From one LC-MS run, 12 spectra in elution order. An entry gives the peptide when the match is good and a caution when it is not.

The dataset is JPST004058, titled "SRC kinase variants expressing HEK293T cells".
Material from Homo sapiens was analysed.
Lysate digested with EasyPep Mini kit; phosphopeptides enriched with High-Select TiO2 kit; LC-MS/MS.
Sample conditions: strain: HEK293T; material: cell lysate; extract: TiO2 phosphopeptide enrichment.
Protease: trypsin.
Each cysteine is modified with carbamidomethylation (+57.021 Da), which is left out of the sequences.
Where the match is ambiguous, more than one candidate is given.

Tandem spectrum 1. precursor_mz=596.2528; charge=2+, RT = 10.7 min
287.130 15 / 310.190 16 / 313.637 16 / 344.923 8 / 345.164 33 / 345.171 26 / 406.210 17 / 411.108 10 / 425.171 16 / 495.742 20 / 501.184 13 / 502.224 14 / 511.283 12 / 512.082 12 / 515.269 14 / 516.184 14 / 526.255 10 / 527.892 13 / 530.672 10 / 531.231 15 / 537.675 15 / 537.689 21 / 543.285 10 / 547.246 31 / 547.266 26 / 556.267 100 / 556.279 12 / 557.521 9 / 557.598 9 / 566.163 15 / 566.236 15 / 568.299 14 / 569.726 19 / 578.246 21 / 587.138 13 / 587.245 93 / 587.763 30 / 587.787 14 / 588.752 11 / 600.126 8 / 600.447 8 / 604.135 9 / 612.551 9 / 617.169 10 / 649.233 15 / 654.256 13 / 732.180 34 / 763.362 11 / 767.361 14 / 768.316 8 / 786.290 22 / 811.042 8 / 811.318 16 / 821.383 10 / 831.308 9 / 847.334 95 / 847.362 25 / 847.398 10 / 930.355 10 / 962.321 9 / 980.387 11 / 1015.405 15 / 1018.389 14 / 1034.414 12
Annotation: 406.210 (y4), 649.233 (y5 +Y(+79.97)), 847.334 (y7 +PT), 502.224 (y8++ +R), 345.171 (b3 +MGR), 786.290 (b6 +PTY(+79.97)), 930.355 (b8 +GS), 547.266 (p-H3PO4++), 587.245 (p-H2O++)
Peptide candidates: {"MGRPTY(+79.97)GSSR": "95%"}

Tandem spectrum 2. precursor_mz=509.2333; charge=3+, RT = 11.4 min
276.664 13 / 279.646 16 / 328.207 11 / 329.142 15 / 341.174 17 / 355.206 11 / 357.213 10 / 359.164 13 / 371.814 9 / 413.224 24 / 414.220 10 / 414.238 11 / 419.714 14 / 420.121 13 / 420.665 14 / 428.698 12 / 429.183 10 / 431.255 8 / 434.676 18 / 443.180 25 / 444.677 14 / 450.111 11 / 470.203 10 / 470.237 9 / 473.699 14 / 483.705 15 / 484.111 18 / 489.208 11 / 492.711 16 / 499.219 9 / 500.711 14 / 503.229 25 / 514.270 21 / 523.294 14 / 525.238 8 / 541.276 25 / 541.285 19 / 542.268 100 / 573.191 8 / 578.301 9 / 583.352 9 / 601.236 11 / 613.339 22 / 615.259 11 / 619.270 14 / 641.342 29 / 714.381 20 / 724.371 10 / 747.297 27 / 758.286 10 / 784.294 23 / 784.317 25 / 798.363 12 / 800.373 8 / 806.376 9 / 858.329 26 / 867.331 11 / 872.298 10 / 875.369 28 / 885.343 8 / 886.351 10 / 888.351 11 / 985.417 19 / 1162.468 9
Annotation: 355.206 (y3 +AHK), 470.237 (y4 +D), 541.276 (y5 +A), 784.294 (y6 +Y(+79.97)), 885.343 (y7 +T), 443.180 (y7++), 492.711 (y8++ +V), 413.224 (b4), 542.268 (b5 +E), 641.342 (b6 +V), 985.417 (b8 +TY(+79.97)), 867.331 (y7-H2O), 483.705 (y8-H2O++), 525.238 (b5-NH3), 724.371 (b7-H2O), 328.207 (a3), 514.270 (a5), 613.339 (a6), 503.229 (p-H2O+++)
Peptide candidates: {"RQAGEVTY(+79.97)ADAHK": "99%"}

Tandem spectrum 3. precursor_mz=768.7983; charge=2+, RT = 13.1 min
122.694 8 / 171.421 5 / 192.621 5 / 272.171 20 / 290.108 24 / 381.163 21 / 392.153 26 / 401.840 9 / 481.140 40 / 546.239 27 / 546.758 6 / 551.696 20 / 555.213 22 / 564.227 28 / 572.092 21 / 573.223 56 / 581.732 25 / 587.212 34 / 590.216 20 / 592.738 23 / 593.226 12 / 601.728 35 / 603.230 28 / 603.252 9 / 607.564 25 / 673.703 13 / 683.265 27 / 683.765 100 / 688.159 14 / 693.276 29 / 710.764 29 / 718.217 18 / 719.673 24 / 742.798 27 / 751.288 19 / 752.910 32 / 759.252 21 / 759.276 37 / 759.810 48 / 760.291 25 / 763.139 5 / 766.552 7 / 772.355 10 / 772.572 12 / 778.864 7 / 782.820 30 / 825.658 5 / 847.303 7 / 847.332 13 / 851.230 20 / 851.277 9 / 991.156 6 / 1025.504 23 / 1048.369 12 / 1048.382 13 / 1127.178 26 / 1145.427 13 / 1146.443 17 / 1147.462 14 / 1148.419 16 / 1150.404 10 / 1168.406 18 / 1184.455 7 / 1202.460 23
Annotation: 847.303 (y9), 1048.382 (y12 +GGS), 1145.427 (y13 +P), 573.223 (y13++), 1202.460 (y14 +G), 601.728 (y14++), 683.265 (y15++ +Y), 392.153 (b4), 546.239 (b6 +PG), 603.252 (b7 +G), 564.227 (y13-H2O++), 1184.455 (y14-H2O), 592.738 (y14-H2O++), 593.226 (y14-NH3++), 760.291 (p-NH3++)
Peptide candidates: {"GNYGPGGSGGSGGY(+79.97)GGR": "65%", "another sequence or form": "35%"}

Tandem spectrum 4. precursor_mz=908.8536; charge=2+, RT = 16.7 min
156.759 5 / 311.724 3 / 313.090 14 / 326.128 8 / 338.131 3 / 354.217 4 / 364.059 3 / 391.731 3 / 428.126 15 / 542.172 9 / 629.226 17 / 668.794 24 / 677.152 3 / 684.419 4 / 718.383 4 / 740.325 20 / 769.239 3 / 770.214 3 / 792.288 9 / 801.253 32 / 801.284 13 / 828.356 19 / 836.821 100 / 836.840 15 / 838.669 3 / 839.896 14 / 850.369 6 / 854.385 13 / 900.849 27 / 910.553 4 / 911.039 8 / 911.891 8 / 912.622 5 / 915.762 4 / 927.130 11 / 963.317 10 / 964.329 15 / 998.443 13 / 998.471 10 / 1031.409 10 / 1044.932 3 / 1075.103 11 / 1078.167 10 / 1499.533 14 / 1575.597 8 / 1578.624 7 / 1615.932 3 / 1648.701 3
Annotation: 740.325 (y8), 854.385 (y10 +GG), 998.443 (y12 +GS), 1575.597 (y17), 836.821 (y18++ +P), 542.172 (b5), 963.317 (b10), 801.253 (b8-H2O), 428.126 (internal-SPY(+79.97))
Peptide candidates: {"GSPY(+79.97)GGGYGSGGGSGGYGSR": "70%", "GSPYGGGY(+79.97)GSGGGSGGYGSR": "5%", "another sequence or form": "25%"}

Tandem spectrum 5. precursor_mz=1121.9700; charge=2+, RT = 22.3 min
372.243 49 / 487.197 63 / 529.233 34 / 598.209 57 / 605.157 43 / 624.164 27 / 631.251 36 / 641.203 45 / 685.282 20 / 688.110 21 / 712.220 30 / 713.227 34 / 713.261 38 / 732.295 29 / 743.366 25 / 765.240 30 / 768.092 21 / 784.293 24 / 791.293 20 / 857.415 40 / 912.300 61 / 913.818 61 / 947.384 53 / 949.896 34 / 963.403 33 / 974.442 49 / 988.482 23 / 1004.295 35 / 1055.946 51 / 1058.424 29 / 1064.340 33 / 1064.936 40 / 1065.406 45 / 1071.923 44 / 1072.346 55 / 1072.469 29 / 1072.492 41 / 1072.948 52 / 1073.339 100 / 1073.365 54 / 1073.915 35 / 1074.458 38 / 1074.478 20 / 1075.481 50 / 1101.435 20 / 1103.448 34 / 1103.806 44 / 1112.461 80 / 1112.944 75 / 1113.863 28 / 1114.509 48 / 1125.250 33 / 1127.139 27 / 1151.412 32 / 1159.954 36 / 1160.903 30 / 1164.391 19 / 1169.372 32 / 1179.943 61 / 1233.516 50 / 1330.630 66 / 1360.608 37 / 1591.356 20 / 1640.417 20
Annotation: 743.366 (y6), 857.415 (y7 +N), 1330.630 (y12), 712.220 (b6), 912.300 (b8 +AE), 624.164 (b5-NH3), 685.282 (b7-H3PO4), 765.240 (b7-H2O), 1151.412 (b11-H2O), 1072.469 (p-H3PO4++), 1112.461 (p-H2O++), 1112.944 (p-NH3++), 713.227 (b6 isotope)
Peptide candidates: {"EQSS(+79.97)EAAETGVSENEENPVR at M+1": "45%", "EQS(+79.97)SEAAETGVSENEENPVR at M+1": "20%", "another sequence or form": "35%"}

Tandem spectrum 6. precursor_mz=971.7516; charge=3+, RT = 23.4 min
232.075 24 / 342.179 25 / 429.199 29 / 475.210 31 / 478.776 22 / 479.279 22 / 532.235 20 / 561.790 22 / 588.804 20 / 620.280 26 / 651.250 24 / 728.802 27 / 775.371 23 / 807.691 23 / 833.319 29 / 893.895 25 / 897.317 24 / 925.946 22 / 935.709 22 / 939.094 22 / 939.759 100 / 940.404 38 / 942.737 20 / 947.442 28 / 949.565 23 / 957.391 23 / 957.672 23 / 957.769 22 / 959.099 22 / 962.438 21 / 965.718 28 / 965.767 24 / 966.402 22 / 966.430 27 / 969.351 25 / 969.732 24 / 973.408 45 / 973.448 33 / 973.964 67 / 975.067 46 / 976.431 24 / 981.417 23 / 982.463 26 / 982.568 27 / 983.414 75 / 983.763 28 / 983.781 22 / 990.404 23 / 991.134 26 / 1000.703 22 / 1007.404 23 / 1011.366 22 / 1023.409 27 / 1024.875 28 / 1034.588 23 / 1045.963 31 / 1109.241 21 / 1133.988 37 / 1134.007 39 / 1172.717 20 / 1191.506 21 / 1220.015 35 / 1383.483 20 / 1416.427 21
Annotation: 478.776 (y8++), 775.371 (y13++), 940.404 (y15++ +Y(+79.97)S), 1133.988 (y19++), 1191.506 (y20++ +N(+0.98)), 1220.015 (y21++ +G), 942.737 (y26+++), 475.210 (b6), 532.235 (b7 +G), 342.179 (y3-NH3), 939.094 (p-H3PO4+++), 479.279 (y8++ isotope)
Peptide candidates: {"SGSGSVGN(+0.98)GSSRY(+79.97)SPSQNS(+79.97)PIHHIPSR": "30%", "another sequence or form": "70%"}

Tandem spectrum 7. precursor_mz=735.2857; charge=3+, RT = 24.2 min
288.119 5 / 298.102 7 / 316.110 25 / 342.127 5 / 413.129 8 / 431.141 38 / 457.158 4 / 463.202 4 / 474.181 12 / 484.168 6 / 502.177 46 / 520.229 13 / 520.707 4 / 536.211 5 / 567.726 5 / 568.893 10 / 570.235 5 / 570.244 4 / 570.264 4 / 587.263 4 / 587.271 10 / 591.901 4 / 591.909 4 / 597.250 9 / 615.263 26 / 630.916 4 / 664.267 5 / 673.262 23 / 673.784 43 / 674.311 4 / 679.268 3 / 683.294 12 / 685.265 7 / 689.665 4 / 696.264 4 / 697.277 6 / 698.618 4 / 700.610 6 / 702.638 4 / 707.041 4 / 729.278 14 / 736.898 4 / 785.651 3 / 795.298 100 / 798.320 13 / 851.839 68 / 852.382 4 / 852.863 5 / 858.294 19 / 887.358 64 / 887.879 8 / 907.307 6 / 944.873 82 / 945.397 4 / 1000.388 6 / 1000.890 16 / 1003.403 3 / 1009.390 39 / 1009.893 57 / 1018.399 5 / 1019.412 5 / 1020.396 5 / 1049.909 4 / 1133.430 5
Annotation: 520.229 (y4), 683.294 (y5 +Y), 798.320 (y6 +D), 1018.399 (y8 +GY), 1133.430 (y9 +N(+0.98)), 673.784 (y11++ +GR), 795.298 (y12++ +Y(+79.97)), 851.839 (y13++ +I), 887.358 (y14++ +A), 944.873 (y15++ +D), 1009.390 (y16++ +E), 673.262 (y16+++), 316.110 (b3 +DAE), 431.141 (b4 +D), 502.177 (b5 +A), 615.263 (b6 +I), 858.294 (b7 +Y(+79.97)), 536.211 (b9++ +GR), 1000.388 (y8-H2O), 1000.890 (y16-NH3++), 298.102 (b3-H2O), 413.129 (b4-H2O), 484.168 (b5-H2O), 597.250 (b6-H2O), 288.119 (a3), 474.181 (a5), 587.271 (a6), 729.278 (p-H2O+++), 457.158 (internal-Y(+79.97)GR), 570.244 (internal-IY(+79.97)GR), 1009.893 (y16++ isotope)
Peptide candidates: {"DAEDAIY(+79.97)GRN(+0.98)GYDYGQCR": "90%"}

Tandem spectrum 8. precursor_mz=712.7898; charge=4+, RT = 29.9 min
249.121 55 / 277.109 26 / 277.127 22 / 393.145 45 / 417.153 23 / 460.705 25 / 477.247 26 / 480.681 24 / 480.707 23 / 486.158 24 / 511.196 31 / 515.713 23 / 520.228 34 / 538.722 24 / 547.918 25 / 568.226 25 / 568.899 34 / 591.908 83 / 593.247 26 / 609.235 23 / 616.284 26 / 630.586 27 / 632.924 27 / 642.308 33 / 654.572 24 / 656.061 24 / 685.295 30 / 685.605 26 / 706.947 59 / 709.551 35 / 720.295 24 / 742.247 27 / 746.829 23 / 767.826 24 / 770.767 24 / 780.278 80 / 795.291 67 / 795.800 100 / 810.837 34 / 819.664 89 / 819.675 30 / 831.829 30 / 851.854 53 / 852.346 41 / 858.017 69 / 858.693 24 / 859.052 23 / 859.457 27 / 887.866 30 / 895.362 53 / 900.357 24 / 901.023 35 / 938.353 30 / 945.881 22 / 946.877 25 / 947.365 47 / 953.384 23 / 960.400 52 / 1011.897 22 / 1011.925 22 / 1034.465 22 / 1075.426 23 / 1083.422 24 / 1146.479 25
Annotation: no assignments
Peptide candidates: unassigned

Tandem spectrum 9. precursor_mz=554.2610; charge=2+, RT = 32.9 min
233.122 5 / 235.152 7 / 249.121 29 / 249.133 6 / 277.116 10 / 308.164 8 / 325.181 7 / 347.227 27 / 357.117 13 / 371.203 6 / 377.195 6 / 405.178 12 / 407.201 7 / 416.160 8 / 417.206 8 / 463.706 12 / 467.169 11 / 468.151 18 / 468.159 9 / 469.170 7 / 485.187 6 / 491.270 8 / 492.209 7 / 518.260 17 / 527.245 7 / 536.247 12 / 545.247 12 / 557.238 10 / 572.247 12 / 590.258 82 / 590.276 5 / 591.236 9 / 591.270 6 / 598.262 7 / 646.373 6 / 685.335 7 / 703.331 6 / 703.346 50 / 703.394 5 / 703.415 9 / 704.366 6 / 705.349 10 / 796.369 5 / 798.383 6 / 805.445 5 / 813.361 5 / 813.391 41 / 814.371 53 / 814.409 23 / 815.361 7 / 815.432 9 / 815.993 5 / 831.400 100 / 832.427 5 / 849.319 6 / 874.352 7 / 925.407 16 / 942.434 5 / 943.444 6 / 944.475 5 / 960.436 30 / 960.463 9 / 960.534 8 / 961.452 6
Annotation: 347.227 (y3 +LSK), 590.258 (y4 +Y(+79.97)), 703.346 (y5 +I), 831.400 (y6 +Q), 960.436 (y7 +E), 277.116 (b2 +FE), 405.178 (b3 +Q), 518.260 (b4 +I), 572.247 (y4-H2O), 685.335 (y5-H2O), 813.391 (y6-H2O), 814.371 (y6-NH3), 407.201 (y6-H2O++), 942.434 (y7-H2O), 249.121 (a2), 545.247 (p-H2O++), 357.117 (internal-IY(+79.97)), 557.238 (internal-IY(+79.97)LS), 598.262 (internal-QIY(+79.97)L)
Peptide candidates: {"FEQIY(+79.97)LSK": "99%"}

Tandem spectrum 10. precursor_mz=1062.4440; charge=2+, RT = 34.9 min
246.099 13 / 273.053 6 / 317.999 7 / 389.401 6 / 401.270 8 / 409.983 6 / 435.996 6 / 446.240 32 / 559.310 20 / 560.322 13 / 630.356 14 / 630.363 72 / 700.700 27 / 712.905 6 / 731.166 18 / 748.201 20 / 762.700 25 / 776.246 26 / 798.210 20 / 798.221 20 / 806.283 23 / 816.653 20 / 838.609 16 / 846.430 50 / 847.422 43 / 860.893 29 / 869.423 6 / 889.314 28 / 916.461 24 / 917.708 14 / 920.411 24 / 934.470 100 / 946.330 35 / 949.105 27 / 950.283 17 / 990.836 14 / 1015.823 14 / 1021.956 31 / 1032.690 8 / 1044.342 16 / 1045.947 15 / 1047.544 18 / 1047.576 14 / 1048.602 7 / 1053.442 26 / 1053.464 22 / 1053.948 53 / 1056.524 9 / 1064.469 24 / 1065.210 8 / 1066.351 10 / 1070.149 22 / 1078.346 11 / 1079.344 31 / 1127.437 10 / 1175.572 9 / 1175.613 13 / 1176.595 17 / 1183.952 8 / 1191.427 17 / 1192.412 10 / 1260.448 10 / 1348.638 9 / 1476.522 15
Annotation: 630.356 (y6), 846.430 (y8 +SE), 950.283 (b7), 1078.346 (b8 +Q), 1191.427 (b9 +L), 1260.448 (b10-H2O), 1476.522 (b12-H2O), 1053.442 (p-H2O++), 1053.948 (p-H2O++ isotope)
Peptide candidates: {"M(+15.99)VSDEY(+79.97)EQLSSEALEAAR": "75%", "another sequence or form": "25%"}

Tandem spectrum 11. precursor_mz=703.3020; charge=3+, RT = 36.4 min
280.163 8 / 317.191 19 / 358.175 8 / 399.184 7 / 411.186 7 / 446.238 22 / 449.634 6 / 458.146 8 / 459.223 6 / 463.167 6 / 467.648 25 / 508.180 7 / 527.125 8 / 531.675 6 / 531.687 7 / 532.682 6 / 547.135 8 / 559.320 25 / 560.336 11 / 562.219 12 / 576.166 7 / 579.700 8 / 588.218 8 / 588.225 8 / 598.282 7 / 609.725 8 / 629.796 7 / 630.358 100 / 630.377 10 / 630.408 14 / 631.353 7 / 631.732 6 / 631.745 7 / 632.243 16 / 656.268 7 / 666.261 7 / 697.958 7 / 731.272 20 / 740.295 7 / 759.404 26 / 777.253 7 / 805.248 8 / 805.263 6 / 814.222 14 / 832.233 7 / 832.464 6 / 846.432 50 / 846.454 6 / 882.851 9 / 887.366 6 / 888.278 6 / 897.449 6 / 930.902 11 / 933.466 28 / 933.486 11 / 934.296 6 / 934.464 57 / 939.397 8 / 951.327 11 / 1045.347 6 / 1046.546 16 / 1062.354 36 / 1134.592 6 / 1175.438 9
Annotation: 317.191 (y3 +AAR), 446.238 (y4 +E), 559.320 (y5 +L), 280.163 (y5++), 630.358 (y6 +A), 759.404 (y7 +E), 846.432 (y8 +S), 933.466 (y9 +S), 1046.546 (y10 +L), 939.397 (y16++), 562.219 (b5), 805.248 (b6 +Y(+79.97)), 934.296 (b7 +E), 1062.354 (b8 +Q), 1175.438 (b9 +L), 887.366 (y15-NH3++), 777.253 (a6)
Peptide candidates: {"MVSDEY(+79.97)EQLSSEALEAAR": "99%"}

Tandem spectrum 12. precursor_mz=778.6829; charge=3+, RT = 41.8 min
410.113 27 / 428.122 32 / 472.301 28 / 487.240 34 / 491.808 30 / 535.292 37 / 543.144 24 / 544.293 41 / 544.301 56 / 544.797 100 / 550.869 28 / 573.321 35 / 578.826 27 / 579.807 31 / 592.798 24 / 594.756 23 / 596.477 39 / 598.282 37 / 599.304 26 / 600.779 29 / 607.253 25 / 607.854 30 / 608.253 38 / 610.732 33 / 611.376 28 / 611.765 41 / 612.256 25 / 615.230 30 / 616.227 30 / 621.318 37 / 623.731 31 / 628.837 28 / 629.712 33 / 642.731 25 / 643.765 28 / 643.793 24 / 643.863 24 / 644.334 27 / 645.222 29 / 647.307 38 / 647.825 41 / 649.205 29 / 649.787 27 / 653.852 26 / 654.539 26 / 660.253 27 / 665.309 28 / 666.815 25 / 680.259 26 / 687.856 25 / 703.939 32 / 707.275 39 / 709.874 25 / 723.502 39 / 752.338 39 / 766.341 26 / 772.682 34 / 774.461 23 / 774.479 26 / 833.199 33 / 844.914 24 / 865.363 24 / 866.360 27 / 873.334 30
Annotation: 774.461 (y7), 544.293 (y10++ +PSE), 623.731 (b10++), 535.292 (y10-H2O++), 592.798 (y11-H2O++), 772.682 (p-NH3+++), 544.797 (y10++ isotope)
Peptide candidates: {"EKPSY(+79.97)DTETDPSEGLMNVLK at M+1": "35%", "another sequence or form": "65%"}